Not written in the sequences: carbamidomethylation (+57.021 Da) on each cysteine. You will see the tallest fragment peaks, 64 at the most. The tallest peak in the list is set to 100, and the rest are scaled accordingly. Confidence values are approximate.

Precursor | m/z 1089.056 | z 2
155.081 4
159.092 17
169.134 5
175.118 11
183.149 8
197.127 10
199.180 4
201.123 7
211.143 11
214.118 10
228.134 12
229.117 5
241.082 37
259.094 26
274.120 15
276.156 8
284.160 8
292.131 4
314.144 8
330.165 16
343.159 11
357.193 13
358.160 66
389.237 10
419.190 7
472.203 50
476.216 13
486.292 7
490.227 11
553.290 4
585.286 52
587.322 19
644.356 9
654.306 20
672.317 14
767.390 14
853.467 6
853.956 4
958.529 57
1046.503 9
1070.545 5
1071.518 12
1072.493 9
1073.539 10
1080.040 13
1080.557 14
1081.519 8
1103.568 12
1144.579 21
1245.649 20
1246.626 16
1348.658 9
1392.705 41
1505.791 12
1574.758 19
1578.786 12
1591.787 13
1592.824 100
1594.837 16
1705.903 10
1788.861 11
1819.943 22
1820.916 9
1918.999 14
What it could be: {"(ac)-SEVNISLFTADGLRQDLEK": "99%"}
Formula: C94H153N25O34 | Calculated monoisotopic mass: 2176.1012 Da | Explained intensity: 67% | Bond coverage: 12 of 18 | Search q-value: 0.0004 | From protein: Uncharacterized protein (NEMVEDRAFT_v1g206996, A7S577) | Organism: Nematostella vectensis
Peak assignments: y2 (276.156), y3 (389.237), y8 (958.529), y9 (1073.539), y10 (1144.579), y11 (1245.649), y12 (1392.705), y13 (1505.791), y14 (1592.824), y15 (1705.903), y15++ (853.467), y16 (1819.943), y17 (1918.999), b2 (259.094), b3 (358.160), b4 (472.203), b5 (585.286), b6 (672.317), b16 (1788.861), b2-H2O (241.082), b6-H2O (654.306), b7-H2O (767.390), a3 (330.165), parent-H2O++ (1080.040), parent-NH3++ (1080.557), int IS (201.123), int VN (214.118), int NI (228.134), int EV (229.117), int EVN (343.159)

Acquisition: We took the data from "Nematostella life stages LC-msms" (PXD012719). This one is from Nematostella vectensis. Proteins were digested with trypsin. Instrument: Q Exactive. Fragment peaks have been charge-reduced to 1+ wherever their charge could be determined.